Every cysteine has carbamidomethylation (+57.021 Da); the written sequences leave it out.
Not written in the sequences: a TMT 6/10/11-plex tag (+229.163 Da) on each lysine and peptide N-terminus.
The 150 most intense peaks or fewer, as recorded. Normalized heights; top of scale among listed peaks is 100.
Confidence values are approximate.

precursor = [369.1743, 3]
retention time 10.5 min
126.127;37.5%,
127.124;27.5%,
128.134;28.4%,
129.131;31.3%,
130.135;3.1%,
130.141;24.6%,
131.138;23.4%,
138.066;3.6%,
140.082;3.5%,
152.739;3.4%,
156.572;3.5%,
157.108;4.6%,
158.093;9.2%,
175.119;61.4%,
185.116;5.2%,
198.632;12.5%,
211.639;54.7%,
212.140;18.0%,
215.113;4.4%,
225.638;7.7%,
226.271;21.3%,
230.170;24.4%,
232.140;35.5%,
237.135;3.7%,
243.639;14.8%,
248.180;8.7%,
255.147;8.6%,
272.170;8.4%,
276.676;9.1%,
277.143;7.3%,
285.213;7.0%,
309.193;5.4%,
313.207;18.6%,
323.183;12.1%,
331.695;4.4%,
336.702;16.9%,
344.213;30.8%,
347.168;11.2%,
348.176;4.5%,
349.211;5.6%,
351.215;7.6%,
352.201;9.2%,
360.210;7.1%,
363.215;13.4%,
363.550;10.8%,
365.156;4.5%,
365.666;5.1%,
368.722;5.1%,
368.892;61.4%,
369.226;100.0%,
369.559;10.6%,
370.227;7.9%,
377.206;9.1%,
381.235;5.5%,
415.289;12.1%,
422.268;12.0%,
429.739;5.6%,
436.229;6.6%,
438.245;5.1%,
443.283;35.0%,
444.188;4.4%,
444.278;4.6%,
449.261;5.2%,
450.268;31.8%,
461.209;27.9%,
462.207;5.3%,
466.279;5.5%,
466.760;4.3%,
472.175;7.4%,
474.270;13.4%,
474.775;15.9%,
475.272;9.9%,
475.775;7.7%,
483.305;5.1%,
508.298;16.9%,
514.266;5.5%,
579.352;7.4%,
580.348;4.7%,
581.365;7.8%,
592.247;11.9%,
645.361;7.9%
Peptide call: M[Oxidation]HMNDGR
Assignment confidence: very strong
Precursor mass error: +0.3 ppm | Backbone bonds with an ion: 6 of 6 | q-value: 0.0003 | Observed mass: 1104.501 Da | Residues the ladder does not order: none
Ion assignments:
175.119: y1
126.127: reporter
232.140: y2
450.268: b2-CH4SO
129.131: reporter
128.134: reporter
461.209: y4
127.124: reporter
130.141: reporter
230.170: whole tag
131.138: reporter
592.247: y5
347.168: y3
158.093: y1-NH3
377.206: b1
349.211: a1
514.266: b2
157.108: y1-H2O
365.156: y6^2+
444.188: y4-NH3
215.113: y2-NH3
130.135: reporter

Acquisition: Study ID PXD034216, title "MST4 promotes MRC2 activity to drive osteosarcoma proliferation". Source organism: Homo sapiens. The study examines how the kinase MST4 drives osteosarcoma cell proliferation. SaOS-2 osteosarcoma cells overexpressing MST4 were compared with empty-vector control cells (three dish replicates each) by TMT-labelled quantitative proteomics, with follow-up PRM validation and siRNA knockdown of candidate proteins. The sample: strain: SaOS-2; material: osteosarcoma cells; tmt mix: MST4 overexpression and empty vector control, three replicates each. The enzyme used for digestion was trypsin. Fragment spectra were generated by HCD and measured on Orbitrap Fusion.